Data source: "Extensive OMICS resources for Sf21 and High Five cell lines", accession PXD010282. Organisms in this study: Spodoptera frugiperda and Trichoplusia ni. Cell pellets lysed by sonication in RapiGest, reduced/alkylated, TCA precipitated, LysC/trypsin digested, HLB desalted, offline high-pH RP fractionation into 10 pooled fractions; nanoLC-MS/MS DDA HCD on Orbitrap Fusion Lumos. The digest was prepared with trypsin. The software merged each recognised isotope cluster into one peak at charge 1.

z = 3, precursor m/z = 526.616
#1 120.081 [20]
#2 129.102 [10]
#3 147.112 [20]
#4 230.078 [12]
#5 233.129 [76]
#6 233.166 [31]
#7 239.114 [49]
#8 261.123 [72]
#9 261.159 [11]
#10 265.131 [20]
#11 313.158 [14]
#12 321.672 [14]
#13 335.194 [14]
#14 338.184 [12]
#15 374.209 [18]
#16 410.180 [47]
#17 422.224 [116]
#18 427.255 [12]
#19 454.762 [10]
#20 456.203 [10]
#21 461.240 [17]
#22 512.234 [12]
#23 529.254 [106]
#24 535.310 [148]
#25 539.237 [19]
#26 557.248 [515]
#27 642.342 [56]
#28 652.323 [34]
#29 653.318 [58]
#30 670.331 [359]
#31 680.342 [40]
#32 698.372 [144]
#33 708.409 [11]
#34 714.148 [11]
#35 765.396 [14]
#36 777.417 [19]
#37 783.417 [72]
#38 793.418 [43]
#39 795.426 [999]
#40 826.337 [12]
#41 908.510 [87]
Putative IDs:
1) THGNFILPYISSTK (high, 99%)
Cleavages seen: 10 of 13
Protein: Probable cytosolic Fe-S cluster assembly factor GL21135 (LOC113504537, A0A7E5WPN1)
Protein positions: 204-217
Precursor neutral mass: 1576.826 Da
Residues whose order the peaks leave open: T1-H2, G3-N4, S12-T13
What each peak is: F immonium = 120.08 | y1-H2O = 129.10 | y1 = 147.11 | internal-PY-CO = 233.13 | internal-FI-CO = 233.17 | b2 = 239.11 | internal-PY = 261.12 | internal-FI = 261.16 | y3 = 335.19 | internal-LPY = 374.21 | b4 = 410.18 | y4 = 422.22 | y8²⁺ = 454.76 | internal-HGNF = 456.20 | internal-PYIS = 461.24 | a5 = 529.25 | y5 = 535.31 | b5-H2O = 539.24 | b5 = 557.25 | b6-H2O = 652.32 | b6 = 670.33 | y6 = 698.37 | b7-H2O = 765.40 | y7-H2O = 777.42 | b7 = 783.42 | y7 = 795.43 | y8 = 908.51